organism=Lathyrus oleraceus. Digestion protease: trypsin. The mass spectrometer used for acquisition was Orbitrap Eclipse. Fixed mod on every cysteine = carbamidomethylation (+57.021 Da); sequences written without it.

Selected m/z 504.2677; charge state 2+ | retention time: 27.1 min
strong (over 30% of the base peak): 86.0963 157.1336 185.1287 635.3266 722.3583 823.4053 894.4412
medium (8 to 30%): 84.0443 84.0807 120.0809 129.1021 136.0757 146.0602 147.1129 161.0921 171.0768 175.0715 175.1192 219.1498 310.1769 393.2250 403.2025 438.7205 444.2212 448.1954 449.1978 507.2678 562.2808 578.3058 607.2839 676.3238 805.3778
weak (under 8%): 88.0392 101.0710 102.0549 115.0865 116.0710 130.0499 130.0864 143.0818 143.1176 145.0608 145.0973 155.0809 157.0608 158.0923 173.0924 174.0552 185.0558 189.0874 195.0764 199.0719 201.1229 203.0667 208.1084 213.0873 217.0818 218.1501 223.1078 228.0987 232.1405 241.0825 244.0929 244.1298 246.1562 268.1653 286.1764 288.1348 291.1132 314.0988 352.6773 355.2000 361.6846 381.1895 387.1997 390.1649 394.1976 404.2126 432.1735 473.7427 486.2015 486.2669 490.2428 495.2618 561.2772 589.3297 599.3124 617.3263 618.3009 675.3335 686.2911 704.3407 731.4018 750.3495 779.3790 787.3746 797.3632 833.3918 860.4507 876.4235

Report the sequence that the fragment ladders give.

The precursor at m/z 504.2677, charge 2+, has a neutral mass of 1006.521 Da.

Start at 19.018 (water plus a proton) and follow the y series from the C-terminus:
y1 175.1192: +156.1014 = R
y2 246.1562: +71.0370 = A
y3 393.2250: +147.0688 = F
y4 507.2678: +114.0428 = N
y5 578.3058: +71.0380 = A
y6 635.3266: +57.0208 = G
y7 722.3583: +87.0317 = S
y8 823.4053: +101.0470 = T
y9 894.4412: +71.0359 = A
Subtracting the last y ion from MH+: 113.09 = L/I

b series, N-terminal end first, starting from the mass of a proton (1.007):
b2 185.1287: +184.1214 = maybe A + L/I; order not shown
b3 286.1764: +101.0477 = T

It matches LATSGANFAR, which is 1006.520 Da by calculation. The ladders do not distinguish L from I.

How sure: 0.99
Fragment ions:
- 86.0963: L/I immonium
- 120.0809: F immonium
- 145.0608: internal SG
- 145.0973: internal AT-28
- 155.0809: internal AT-18
- 157.1336: a2
- 158.0923: y1-17
- 161.0921: internal TS-28
- 171.0768: internal TS-18
- 173.0924: internal AT
- 175.1192: y1
- 185.1287: b2
- 189.0874: internal TS
- 246.1562: y2
- 268.1653: b3-18
- 286.1764: b3
- 352.6773: y7-18^2
- 355.2000: b4-18
- 361.6846: y7^2
- 393.2250: y3
- 403.2025: y8-18^2
- 438.7205: y9-18^2
- 490.2428: y4-17
- 495.2618: prec-18^2
- 507.2678: y4
- 561.2772: y5-17
- 578.3058: y5
- 618.3009: y6-17
- 635.3266: y6
- 722.3583: y7
- 823.4053: y8
- 894.4412: y9